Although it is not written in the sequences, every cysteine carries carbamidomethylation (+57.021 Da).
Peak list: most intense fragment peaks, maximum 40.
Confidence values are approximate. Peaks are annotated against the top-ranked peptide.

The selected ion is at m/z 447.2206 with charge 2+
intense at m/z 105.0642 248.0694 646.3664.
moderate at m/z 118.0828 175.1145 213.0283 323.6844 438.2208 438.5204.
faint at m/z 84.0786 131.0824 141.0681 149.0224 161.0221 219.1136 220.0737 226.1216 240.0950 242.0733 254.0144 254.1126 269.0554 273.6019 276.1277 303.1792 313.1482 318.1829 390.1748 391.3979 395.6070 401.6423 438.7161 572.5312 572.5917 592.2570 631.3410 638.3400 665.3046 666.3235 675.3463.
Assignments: no ion series assigned
Interpretation: unidentified
Neutral mass: 892.427 Da

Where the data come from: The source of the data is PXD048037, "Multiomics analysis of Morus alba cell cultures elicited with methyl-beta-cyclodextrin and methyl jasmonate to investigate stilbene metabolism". Sample organism: Morus alba. Experimental condition: material: suspension culture cells; extract: total protein, phenol extraction, tryptic digest. Protease used: trypsin. Tandem mass spectra were obtained on 6550 iFunnel Q-TOF LC/MS by means of CID fragmentation.